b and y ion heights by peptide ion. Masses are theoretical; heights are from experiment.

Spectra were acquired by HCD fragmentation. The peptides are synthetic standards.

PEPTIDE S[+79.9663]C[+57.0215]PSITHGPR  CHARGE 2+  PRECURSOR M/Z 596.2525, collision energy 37
175.119 6 y1
272.172 8 y2
284.154 3 y5^2
328.036 3 b2
329.193 28 y3
340.696 3 y6^2
384.212 7 y7^2
432.738 41 y8^2
466.252 22 y4
512.753 3 y9^2
567.300 48 y5
680.384 28 y6
767.416 76 y7
864.469 100 y8

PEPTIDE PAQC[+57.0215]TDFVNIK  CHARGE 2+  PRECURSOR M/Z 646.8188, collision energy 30
147.113 87 y1
169.097 26 b2
260.197 59 y2
297.156 38 b3
374.240 100 y3
457.186 10 b4
473.308 37 y4
558.234 13 b5
620.377 63 y5
673.261 38 b6
735.404 71 y6
820.329 52 b7
919.398 48 b8
1033.441 58 b9
1146.525 21 b10

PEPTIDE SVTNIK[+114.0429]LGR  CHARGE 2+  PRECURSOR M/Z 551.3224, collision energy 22
175.119 4 y1
187.108 28 b2
232.140 15 y2
288.155 9 b3
345.224 18 y3
402.198 7 b4
458.272 100 y7^2
515.282 16 b5
587.362 54 y4
700.446 13 y5
757.420 12 b6
814.489 26 y6
870.504 8 b7
915.537 47 y7

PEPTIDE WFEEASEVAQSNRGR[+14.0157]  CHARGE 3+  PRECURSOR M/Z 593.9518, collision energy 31
334.155 5 b2
401.718 2 y7^2
451.252 6 y8^2
463.198 2 b3
515.773 5 y9^2
559.289 22 y10^2
594.808 32 y11^2
659.329 37 y12^2
723.850 100 y13^2
797.384 54 y14^2

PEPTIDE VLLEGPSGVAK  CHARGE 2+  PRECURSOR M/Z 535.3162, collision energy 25
147.113 2 y1
213.160 82 b2
218.150 4 y2
326.244 19 b3
374.240 1 y4
429.240 34 y9^2
455.286 10 b4
485.782 9 y10^2
512.308 3 b5
558.325 16 y6
615.346 67 y7
744.389 63 y8
852.483 1 b9
857.473 100 y9
970.557 7 y10

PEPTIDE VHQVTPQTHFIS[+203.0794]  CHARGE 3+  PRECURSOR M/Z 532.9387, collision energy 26
237.135 100 b2
365.193 37 b3
464.262 23 b4
514.767 30 b9^2
565.309 25 b5
588.301 53 b10^2
644.844 99 b11^2

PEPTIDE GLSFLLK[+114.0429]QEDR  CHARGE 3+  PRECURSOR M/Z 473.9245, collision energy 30
171.113 43 b2
175.119 24 y1
258.145 12 b3
274.127 2 y4^2
290.146 28 y2
395.196 35 y5^2
405.213 3 b4
419.188 35 y3
451.738 43 y6^2
508.280 47 y7^2
518.297 4 b5
547.247 100 y4
581.814 14 y8^2
625.330 20 y9^2
631.381 2 b6
789.385 96 y5
902.469 77 y6
1015.553 37 y7

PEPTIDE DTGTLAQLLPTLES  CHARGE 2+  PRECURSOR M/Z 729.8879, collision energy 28
106.050 6 y1
217.082 55 b2
235.092 17 y2
348.177 9 y3
375.151 12 b4
449.224 2 y4
488.235 9 b5
546.277 100 y5
559.272 14 b6
659.361 23 y6
687.331 11 b7
772.445 5 y7
800.415 34 b8
900.504 4 y8
913.499 54 b9
971.541 3 y9
1010.552 2 b10
1111.599 13 b11
1224.683 6 b12

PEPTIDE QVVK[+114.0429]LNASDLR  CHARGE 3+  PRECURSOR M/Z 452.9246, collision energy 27
175.119 8 y1
228.134 15 b2
281.153 5 y5^2
288.203 100 y2
338.175 4 y6^2
403.230 39 y3
434.256 6 b7^2
490.262 91 y4
515.786 20 y8^2
561.299 91 y5
565.320 26 y9^2
569.341 6 b4
675.342 75 y6
788.426 21 y7
1030.564 3 y8